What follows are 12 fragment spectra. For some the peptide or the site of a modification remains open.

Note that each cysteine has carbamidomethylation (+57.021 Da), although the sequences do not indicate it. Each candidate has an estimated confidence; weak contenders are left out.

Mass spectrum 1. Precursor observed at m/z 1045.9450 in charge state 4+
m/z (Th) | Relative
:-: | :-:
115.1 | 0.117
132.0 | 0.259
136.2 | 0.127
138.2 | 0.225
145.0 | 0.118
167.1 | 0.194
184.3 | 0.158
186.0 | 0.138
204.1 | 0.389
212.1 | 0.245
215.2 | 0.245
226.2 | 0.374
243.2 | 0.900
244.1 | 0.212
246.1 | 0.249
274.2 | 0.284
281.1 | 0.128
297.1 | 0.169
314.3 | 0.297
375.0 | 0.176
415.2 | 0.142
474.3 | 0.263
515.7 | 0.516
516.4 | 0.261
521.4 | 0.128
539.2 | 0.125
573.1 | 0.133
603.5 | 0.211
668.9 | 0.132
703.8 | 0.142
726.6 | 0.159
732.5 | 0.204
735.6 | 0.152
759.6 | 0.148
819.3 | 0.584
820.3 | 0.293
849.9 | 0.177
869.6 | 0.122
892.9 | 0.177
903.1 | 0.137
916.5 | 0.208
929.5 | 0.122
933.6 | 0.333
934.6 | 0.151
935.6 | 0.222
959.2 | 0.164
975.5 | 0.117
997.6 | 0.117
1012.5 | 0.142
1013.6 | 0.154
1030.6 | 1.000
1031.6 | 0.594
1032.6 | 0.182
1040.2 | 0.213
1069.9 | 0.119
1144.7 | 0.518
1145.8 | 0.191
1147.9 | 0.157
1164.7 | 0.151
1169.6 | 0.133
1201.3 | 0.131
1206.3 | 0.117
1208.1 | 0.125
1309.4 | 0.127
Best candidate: no confident match

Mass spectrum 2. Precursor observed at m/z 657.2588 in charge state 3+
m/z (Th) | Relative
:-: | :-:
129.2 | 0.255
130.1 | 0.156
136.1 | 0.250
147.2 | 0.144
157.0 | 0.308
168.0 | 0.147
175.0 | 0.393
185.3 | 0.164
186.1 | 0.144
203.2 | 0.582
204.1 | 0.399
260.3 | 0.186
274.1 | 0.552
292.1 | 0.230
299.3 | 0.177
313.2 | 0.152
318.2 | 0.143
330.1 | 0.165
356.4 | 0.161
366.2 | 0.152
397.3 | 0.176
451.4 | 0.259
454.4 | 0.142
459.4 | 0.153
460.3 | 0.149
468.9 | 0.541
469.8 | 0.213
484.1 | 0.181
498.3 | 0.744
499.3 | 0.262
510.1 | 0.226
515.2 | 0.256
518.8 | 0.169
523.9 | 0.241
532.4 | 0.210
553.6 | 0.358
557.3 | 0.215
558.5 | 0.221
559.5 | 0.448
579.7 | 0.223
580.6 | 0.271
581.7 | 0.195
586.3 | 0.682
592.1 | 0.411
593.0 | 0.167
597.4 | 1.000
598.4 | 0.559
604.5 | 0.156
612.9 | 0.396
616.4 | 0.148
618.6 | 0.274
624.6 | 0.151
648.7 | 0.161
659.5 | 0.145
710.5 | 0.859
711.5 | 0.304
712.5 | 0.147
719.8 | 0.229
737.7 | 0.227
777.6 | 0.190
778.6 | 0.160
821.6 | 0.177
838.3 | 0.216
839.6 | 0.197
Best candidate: SDDS[Phospho]KSS[Phospho]S[Phospho]PELVTHLK
How sure: outside chance, 35%
Alternatives: SDDSKS[Phospho]S[Phospho]S[Phospho]PELVTHLK - outside chance, 30%; SDDS[Phospho]KS[Phospho]SS[Phospho]PELVTHLK - outside chance, 20%; SDDS[Phospho]KS[Phospho]S[Phospho]SPELVTHLK - outside chance, 10%
Localization is not certain.
Ion assignments (best match):
147.2	y1
260.3	y2
397.3	y3
498.3	y4
597.4	y5
299.3	y5 2+
710.5	y6
839.6	y7
203.2	b2
318.2	b3
821.6	y7-H2O
515.2	b5-H3PO4
175.0	a2
468.9	y8 2+ or b8-H3PO4 2+
624.6	parent-H3PO4 3+
499.3	y4 isotope
711.5	y6 isotope

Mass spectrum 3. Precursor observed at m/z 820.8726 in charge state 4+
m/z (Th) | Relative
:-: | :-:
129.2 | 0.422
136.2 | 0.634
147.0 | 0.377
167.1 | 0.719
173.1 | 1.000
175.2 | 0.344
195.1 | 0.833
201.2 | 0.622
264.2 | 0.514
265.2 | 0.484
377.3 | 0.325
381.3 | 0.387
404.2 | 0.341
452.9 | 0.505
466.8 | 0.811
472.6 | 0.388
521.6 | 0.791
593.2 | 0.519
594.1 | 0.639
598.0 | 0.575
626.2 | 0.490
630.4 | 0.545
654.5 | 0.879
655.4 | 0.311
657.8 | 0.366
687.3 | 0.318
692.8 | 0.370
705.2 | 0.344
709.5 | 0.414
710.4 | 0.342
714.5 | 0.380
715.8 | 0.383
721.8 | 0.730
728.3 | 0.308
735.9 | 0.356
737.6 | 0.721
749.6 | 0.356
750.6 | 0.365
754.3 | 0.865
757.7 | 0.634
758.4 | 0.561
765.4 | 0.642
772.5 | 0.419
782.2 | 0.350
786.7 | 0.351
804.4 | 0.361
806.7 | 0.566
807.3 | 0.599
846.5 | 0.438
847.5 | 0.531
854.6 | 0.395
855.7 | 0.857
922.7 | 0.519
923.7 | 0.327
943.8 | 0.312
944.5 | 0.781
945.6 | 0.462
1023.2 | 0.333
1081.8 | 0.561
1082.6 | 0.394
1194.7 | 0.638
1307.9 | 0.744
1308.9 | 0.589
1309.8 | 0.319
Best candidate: VKEVHDELEDLPS[Phospho]PPPPLS[Phospho]PPPTTS[Phospho]PHK
How sure: favoured, 80%
Alternatives: VKEVHDELEDLPS[Phospho]PPPPLS[Phospho]PPPTT[Phospho]SPHK - outside chance, 10%; VKEVHDELEDLPS[Phospho]PPPPLS[Phospho]PPPT[Phospho]TSPHK - outside chance, 5%
Localization is not certain.
Ion assignments (best match):
147.0	y1
381.3	y3
750.6	y6
847.5	y7
944.5	y8
807.3	y14 2+
855.7	y15 2+
1194.7	b10
598.0	b10 2+
1307.9	b11
749.6	y7-H3PO4
945.6	y8 isotope
1308.9	b11 isotope

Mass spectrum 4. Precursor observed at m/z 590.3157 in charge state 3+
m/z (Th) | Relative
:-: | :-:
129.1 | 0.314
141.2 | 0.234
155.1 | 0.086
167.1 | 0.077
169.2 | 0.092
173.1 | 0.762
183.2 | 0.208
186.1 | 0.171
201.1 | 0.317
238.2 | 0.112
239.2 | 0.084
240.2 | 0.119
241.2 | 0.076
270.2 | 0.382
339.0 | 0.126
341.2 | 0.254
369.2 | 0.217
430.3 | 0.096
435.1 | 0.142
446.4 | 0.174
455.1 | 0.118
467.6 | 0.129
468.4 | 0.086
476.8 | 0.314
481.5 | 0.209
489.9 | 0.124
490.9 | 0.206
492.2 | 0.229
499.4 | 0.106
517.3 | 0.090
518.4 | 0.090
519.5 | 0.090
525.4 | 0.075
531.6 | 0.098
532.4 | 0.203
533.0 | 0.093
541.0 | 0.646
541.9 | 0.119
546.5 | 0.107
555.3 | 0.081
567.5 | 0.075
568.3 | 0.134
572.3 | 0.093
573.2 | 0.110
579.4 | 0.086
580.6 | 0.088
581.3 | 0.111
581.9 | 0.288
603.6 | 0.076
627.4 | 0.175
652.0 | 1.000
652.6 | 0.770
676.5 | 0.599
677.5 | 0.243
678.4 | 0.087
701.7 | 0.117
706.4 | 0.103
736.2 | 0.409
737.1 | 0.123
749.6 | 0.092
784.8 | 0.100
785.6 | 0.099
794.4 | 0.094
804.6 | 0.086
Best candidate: SLS[Phospho]VPAASTAKPPPLPR
How sure: probable, 95%
PTMs: phosphorylation on S3
Formula: C76H130N21O25P
Monoisotopic mass: 1767.9284 Da
Precursor mass error: -1.8 ppm
Cleavages seen: 9 of 16
Ion assignments:
579.4	y5
676.5	y6
804.6	y7
532.4	y10 2+
603.6	y12 2+
652.0	y13 2+
701.7	y14 2+
201.1	b2
706.4	b7
749.6	b15 2+
736.2	y15-H3PO4 2+
270.2	b3-H3PO4
369.2	b4-H3PO4
173.1	a2
677.5	y6 isotope

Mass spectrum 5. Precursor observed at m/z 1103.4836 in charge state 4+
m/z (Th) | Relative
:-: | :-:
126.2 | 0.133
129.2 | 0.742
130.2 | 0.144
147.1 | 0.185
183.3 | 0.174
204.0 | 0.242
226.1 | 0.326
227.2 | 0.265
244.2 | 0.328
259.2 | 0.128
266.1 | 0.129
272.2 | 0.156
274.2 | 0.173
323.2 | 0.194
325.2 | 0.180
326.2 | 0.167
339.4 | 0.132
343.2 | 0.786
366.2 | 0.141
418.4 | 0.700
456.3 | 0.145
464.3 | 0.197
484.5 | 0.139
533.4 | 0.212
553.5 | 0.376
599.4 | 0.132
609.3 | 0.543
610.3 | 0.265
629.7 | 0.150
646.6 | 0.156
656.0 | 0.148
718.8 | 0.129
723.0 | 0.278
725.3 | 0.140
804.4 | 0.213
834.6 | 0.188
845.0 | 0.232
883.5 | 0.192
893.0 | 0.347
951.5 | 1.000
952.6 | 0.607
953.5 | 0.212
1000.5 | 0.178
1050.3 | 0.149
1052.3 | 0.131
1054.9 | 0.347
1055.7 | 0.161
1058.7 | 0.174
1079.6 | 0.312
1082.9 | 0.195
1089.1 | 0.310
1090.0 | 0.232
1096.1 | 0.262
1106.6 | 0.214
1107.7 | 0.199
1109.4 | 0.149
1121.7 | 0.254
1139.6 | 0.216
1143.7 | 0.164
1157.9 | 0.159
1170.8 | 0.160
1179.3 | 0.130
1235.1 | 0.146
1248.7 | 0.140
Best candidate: unknown

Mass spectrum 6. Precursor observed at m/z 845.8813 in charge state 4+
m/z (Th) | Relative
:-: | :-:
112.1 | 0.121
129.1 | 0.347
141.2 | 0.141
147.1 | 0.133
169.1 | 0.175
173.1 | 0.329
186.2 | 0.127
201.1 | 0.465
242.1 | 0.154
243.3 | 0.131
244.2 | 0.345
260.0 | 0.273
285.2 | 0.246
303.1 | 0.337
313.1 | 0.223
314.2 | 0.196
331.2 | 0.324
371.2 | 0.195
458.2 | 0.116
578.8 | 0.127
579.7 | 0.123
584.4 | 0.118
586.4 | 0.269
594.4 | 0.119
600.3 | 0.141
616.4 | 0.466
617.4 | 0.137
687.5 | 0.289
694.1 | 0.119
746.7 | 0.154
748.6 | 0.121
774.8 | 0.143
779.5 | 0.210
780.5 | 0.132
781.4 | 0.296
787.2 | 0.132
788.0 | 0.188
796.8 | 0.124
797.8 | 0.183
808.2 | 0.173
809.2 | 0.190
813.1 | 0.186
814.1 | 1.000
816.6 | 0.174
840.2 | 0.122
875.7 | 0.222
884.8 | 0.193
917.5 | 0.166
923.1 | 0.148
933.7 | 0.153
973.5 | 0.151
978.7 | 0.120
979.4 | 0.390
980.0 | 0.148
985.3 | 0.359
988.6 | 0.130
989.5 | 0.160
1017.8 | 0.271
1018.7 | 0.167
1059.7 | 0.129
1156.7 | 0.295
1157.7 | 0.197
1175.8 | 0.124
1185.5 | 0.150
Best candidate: SDGAPASDSKPGSSEAAPSSKET[Phospho]PAATEAPSSTPK
How sure: uncertain, 50%
Alternatives: SDGAPASDSKPGSSEAAPS[Phospho]SKETPAATEAPSSTPK - outside chance, 20%; SDGAPASDSKPGSSEAAPSS[Phospho]KETPAATEAPSSTPK - outside chance, 15%; SDGAPASDSKPGSS[Phospho]EAAPSSKETPAATEAPSSTPK - outside chance, 5%
Localization is not certain.
Ion assignments (best match):
147.1	y1
244.2	y2
173.1	y3 2+
616.4	y6
816.6	y8
917.5	y9
988.6	y10
1059.7	y11
1156.7	y12
933.7	y18 2+
985.3	y30 3+
1017.8	y31 3+
331.2	b4
586.4	b7
129.1	y1-H2O
242.1	b3-H2O
687.5	y7 or b15 2+
617.4	y6 isotope
1157.7	y12 isotope

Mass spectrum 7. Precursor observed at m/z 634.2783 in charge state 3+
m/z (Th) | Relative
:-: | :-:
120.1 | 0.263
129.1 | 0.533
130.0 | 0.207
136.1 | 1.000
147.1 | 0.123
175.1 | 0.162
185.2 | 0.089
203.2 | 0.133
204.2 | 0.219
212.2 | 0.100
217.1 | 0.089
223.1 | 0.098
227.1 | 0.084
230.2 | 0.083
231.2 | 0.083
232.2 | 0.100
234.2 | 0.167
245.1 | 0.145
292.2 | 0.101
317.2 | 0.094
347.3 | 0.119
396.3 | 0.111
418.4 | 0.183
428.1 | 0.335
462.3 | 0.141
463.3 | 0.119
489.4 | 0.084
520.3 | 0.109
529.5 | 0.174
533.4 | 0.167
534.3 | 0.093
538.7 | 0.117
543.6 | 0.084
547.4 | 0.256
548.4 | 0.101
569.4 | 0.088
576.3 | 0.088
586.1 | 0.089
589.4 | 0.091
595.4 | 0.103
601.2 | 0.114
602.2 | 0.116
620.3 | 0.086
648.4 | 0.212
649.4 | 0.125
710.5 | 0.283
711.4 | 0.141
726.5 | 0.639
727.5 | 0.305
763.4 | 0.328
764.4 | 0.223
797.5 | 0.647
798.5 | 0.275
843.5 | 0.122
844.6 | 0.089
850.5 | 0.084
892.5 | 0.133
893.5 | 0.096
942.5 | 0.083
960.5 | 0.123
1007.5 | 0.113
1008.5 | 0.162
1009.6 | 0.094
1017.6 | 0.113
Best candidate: TTKSPSDS[Phospho]GYSYETIGK
How sure: favoured, 65%
Alternatives: TTKS[Phospho]PSDSGYSYETIGK - outside chance, 25%; TTKSPS[Phospho]DSGYSYETIGK - outside chance, 5%
Localization is not certain.
Ion assignments (best match):
147.1	y1
204.2	y2
317.2	y3
547.4	y5
710.5	y6
797.5	y7
960.5	y8
1017.6	y9
203.2	b2
129.1	y1-H2O
185.2	b2-H2O
843.5	b9-H3PO4
462.3	b9-H2O 2+
175.1	a2
418.4	y4 or b4
136.1	imm(Y)
548.4	y5 isotope
711.4	y6 isotope
798.5	y7 isotope

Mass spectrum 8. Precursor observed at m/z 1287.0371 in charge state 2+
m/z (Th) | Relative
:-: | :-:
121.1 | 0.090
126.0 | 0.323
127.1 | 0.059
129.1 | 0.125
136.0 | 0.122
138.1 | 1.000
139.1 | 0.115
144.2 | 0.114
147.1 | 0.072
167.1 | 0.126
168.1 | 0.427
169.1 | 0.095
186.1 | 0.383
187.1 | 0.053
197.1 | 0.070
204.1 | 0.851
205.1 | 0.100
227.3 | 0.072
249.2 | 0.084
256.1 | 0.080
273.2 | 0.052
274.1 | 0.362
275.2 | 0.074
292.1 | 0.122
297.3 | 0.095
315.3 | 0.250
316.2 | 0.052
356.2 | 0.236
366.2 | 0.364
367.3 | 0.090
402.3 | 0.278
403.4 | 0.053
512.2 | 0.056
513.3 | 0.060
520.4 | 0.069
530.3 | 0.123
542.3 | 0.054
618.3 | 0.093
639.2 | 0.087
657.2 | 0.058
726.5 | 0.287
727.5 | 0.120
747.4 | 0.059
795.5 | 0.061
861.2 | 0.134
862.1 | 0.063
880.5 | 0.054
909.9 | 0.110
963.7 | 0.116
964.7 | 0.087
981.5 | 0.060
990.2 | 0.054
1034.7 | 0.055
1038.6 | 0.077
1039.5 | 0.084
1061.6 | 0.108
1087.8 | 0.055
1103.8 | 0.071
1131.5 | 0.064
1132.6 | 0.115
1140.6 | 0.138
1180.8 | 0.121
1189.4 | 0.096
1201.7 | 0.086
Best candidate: not identified

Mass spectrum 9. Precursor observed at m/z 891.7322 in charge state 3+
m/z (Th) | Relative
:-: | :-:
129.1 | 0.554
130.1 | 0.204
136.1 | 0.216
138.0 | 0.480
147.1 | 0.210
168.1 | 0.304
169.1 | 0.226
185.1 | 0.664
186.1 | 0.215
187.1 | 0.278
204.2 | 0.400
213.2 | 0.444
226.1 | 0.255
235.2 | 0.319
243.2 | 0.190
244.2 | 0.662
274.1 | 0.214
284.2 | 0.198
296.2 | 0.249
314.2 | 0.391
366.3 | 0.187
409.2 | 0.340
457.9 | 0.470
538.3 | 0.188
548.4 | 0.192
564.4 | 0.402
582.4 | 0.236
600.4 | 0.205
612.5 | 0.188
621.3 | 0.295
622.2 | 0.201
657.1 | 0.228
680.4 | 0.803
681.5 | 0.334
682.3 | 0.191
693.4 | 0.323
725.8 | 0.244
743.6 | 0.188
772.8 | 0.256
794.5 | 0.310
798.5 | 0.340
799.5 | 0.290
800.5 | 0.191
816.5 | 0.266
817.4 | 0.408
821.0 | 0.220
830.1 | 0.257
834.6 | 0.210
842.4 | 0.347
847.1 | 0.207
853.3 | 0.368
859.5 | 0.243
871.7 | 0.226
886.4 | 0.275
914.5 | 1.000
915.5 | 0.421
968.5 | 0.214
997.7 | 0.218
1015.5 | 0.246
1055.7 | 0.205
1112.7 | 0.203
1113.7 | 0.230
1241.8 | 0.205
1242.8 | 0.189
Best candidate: IVTIHECDSGEASSATTPHPATS[Phospho]PK
How sure: favoured, 80%
Alternatives: IVTIHECDSGEASSATTPHPAT[Phospho]SPK - outside chance, 20%
Localization is not certain.
Ion assignments (best match):
147.1	y1
244.2	y2
680.4	y6
817.4	y7
914.5	y8
457.9	y8 2+
1015.5	y9
1055.7	y20 2+
213.2	b2
314.2	b3
564.4	b5
693.4	b6
968.5	b8
1112.7	b10
621.3	b11 2+
657.1	b12 2+
830.1	b16 2+
997.7	b19 2+
129.1	y1-H2O
226.1	y2-H2O
243.2	y5-H3PO4 2+
582.4	y6-H3PO4
816.5	y8-H3PO4
296.2	b3-H2O
185.1	a2
409.2	b4-H2O or y7 2+
821.0	b16-H2O 2+ or y23 3+
853.3	y17 2+ or b7
859.5	parent-H3PO4 3+
915.5	y8 isotope

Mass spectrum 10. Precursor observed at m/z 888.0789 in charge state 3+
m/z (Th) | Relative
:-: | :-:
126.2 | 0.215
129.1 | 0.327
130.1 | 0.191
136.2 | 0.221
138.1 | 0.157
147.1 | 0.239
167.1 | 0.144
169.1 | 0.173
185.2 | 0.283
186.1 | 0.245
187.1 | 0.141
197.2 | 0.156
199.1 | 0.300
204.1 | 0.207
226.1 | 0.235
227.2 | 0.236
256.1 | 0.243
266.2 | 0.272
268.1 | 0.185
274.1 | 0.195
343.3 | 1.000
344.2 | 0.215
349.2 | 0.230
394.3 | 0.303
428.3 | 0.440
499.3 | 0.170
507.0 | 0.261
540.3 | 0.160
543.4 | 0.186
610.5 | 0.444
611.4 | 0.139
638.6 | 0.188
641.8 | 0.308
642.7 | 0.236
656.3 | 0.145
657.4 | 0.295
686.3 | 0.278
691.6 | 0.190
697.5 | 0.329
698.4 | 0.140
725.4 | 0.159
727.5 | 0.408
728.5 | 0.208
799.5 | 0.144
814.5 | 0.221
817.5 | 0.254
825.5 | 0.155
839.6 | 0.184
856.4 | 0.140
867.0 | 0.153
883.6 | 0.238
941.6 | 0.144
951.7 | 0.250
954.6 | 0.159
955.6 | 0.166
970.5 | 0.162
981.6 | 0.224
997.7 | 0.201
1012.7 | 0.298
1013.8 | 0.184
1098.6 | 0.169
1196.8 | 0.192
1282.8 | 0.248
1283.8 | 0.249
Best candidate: unassigned

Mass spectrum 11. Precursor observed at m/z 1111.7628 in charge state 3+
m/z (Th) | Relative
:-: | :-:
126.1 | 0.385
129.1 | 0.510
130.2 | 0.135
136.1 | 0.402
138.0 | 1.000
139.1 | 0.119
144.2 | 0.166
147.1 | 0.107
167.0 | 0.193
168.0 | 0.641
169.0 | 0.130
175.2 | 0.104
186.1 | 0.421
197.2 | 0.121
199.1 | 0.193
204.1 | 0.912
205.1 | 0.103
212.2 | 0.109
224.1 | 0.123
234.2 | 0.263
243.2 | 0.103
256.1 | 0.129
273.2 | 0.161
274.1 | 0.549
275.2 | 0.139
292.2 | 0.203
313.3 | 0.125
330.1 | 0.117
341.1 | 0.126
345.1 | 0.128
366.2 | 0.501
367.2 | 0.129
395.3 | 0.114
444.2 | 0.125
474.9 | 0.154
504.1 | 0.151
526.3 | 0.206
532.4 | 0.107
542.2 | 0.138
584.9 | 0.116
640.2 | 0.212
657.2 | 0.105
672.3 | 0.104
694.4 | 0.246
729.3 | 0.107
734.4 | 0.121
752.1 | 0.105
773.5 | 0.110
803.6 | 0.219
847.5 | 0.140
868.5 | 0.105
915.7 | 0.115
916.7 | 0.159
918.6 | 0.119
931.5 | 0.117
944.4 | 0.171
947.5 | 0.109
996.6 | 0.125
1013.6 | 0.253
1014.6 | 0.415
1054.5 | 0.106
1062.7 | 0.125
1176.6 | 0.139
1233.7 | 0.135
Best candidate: no confident match

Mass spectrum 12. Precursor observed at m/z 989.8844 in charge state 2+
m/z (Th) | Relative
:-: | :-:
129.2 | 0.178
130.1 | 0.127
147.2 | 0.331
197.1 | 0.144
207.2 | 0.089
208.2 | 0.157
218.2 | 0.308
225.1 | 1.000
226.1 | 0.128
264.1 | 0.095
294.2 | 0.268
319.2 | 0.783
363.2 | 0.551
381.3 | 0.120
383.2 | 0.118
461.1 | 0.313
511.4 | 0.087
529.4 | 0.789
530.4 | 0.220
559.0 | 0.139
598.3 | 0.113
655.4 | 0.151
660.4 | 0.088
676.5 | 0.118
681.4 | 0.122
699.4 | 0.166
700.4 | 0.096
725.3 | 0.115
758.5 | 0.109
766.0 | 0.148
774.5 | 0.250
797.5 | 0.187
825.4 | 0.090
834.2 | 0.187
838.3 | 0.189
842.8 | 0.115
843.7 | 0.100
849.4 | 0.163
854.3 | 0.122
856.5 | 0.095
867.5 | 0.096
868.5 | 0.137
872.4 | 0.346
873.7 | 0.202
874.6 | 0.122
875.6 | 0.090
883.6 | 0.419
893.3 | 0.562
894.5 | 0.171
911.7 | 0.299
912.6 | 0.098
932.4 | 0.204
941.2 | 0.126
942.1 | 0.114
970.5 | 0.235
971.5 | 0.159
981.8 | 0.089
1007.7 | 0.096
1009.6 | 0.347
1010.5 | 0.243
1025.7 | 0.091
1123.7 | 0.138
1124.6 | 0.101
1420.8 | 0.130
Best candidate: SHS[Phospho]S[Phospho]PSLNPDTS[Phospho]PITAK
How sure: favoured, 80%
Alternatives: SHSS[Phospho]PS[Phospho]LNPDTS[Phospho]PITAK - outside chance, 5%; SHS[Phospho]S[Phospho]PSLNPDT[Phospho]SPITAK - outside chance, 5%
Localization is not certain.
Ion assignments (best match):
147.2	y1
218.2	y2
319.2	y3
529.4	y5
797.5	y7
1009.6	y9
1123.7	y10
1420.8	y13
225.1	b2
559.0	b4
970.5	b8
774.5	b13 2+
129.2	y1-H2O
511.4	y5-H2O
699.4	y7-H3PO4
1025.7	y10-H3PO4
207.2	b2-H2O
294.2	b3-H3PO4
461.1	b4-H3PO4
758.5	b7-H3PO4
838.3	b7-H2O
872.4	b8-H3PO4
197.1	a2
725.3	b6-H2O or b13-H3PO4 2+
941.2	parent-H3PO4 2+
530.4	y5 isotope
700.4	y7-H3PO4 isotope
971.5	b8 isotope
1010.5	y9 isotope
1124.6	y10 isotope

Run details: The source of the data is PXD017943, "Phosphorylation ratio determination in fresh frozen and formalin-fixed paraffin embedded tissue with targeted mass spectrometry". In terms of species, the sample is from Homo sapiens. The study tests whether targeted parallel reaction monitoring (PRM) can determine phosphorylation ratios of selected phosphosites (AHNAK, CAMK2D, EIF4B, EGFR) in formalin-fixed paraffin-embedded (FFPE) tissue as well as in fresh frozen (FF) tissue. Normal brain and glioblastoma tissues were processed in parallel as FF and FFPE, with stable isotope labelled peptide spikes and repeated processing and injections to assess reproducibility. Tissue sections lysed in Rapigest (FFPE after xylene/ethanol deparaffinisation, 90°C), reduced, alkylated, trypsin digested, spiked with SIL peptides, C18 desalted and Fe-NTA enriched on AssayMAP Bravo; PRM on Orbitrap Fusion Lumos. Instrument | Orbitrap Fusion Lumos. Low-resolution MS/MS; allow 0.5 m/z on fragment masses.